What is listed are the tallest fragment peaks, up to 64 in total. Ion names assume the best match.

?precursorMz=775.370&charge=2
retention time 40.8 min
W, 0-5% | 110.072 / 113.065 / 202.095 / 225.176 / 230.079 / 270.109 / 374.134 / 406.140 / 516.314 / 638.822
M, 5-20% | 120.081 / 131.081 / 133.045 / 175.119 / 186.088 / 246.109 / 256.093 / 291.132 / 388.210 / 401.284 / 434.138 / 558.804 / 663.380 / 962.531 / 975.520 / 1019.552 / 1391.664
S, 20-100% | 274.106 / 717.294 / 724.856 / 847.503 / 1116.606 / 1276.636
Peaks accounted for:
120.081	imm. F
131.081	a1
175.119	y1
246.109	a2
256.093	b2-H2O
270.109	internal-PGD
274.106	b2
401.284	y3
406.140	a3
434.138	b3
516.314	y4
558.804	y10++
638.822	y11++
663.380	y5
847.503	y7
962.531	y8
1019.552	y9
1116.606	y10
1276.636	y11
1391.664	y12
Matches:
1. [Carbamidomethyl]-TDC[Carbamidomethyl]PGDALFDLLR: 0.65
2. TD[Carbamidomethyl]C[Carbamidomethyl]PGDALFDLLR: 0.05
The peaks do not settle the modification site.
Observed mass: 1548.725 Da

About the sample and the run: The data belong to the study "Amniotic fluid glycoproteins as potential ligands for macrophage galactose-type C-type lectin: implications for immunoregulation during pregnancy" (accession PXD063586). Species of origin: Homo sapiens. The sample: material: amniotic fluid. The proteins had been digested by trypsin. Instrument: Orbitrap Exploris 480.